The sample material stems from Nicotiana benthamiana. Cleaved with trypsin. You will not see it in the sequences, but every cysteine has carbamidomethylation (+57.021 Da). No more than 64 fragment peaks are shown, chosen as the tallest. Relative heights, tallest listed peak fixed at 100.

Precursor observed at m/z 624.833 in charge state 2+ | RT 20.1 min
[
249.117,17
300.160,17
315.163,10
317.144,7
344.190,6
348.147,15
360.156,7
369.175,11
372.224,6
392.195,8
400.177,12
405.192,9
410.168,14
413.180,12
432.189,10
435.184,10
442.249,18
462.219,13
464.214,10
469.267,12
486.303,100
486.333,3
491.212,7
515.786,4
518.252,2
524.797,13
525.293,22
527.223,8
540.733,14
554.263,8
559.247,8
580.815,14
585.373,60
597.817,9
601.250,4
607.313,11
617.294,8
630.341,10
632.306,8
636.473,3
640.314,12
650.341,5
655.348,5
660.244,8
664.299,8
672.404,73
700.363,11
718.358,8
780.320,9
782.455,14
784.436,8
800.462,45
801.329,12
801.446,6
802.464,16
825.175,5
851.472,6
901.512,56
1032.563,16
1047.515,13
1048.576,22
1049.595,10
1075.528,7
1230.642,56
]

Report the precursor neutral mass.
The expression (m/z − 1.00728) × 2 evaluates to 1247.651 Da.

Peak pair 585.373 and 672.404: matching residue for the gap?
The residue matching the gap of 87.031 is serine (S), residue mass 87.032.

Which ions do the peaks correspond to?
m/z 486.303: y4
m/z 585.373: y5 +V
m/z 672.404: y6 +S
m/z 800.462: y7 +Q
m/z 901.512: y8 +T
m/z 1048.576: y9 +F
m/z 524.797: y9^2
m/z 664.299: b6
m/z 372.224: y3-NH3
m/z 782.455: y7-H2O
m/z 442.249: y8-H2O^2
m/z 515.786: y9-H2O^2
m/z 559.247: b5-H2O
m/z 317.144: internal TQS
m/z 464.214: internal FTQS

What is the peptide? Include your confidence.
AEFTQSVPLTR (prob. 99%)

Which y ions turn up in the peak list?
y4, y5, y6, y7, y8 and y9.

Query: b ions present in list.
b6.

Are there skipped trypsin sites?
None were missed.

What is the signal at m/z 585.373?
The ion at m/z 585.373 is y5, corresponding to the last 5 residues (VPLTR), charge 1+.